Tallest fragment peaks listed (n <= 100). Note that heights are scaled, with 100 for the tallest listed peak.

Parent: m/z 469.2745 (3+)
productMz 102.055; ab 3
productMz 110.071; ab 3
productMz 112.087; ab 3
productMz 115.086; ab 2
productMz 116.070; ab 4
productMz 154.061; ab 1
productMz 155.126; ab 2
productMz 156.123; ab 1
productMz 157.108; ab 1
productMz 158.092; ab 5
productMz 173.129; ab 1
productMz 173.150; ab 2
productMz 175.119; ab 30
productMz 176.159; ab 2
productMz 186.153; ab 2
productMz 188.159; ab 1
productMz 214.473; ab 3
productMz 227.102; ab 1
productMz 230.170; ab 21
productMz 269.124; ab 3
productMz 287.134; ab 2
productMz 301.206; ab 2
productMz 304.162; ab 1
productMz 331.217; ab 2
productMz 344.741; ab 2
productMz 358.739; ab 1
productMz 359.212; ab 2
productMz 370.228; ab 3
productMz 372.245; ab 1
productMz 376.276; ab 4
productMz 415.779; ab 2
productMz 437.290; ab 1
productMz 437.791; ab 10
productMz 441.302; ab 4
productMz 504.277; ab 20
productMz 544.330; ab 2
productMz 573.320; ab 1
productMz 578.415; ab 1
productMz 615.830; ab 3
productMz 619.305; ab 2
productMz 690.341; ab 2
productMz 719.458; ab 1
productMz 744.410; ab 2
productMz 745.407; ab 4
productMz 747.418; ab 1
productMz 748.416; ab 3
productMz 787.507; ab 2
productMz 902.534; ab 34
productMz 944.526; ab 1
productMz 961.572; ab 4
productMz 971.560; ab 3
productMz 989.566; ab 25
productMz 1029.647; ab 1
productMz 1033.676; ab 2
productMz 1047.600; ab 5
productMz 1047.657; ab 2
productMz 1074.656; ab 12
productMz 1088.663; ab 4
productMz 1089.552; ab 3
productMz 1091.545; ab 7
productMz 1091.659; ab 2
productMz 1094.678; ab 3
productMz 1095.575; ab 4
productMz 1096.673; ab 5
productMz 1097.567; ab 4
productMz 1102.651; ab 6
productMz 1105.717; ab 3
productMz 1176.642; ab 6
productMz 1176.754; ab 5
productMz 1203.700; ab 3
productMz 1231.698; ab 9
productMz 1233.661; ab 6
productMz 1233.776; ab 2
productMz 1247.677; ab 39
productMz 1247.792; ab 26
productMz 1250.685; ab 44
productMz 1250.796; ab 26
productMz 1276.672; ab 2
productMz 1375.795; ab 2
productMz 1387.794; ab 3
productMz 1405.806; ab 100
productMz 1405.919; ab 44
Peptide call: (tmt)-EK(tmt)ADSIER
Confidence in the match: firm, 99%
Next best: -
Modified residues: a TMT 6/10/11-plex tag on the N-terminus and a TMT 6/10/11-plex tag on K2
Calculated monoisotopic mass: 1404.7978 Da
Mass error: +2.7 ppm
Matched intensity: 49%
Bond coverage: 7 of 7
Organism: Homo sapiens
Ions assigned: {"immonium E": 102.055, "immonium R-NH3": 112.087, "y1-H2O": 157.108, "y1-NH3": 158.092, "y1": 175.119, "cleaved tag": 230.170, "y2-NH3": 287.134, "y2": 304.162, "a1": 331.217, "b2²⁺": 358.739, "b1": 359.212, "y4": 504.277, "int K(tmt)AD": 544.330, "y5": 619.305, "y6": 690.341, "b3": 787.507, "b4": 902.534, "a5": 961.572, "b5-H2O": 971.560, "b5": 989.566, "y7": 1047.600, "a6": 1074.656, "b6": 1102.651, "a7": 1203.700, "b7": 1231.698, "prec": 1405.806}

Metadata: The sample analysed here came from Homo sapiens. The sample: material: esophageal biopsy; multiplexed: Barrett's esophagus, paired adjacent normal and non-Barrett's control biopsies. Protease for the digest: trypsin. Measured on Q Exactive HF-X. Peaks come from MaxQuant's processed lists, in which most multiply charged fragments are given as 1+.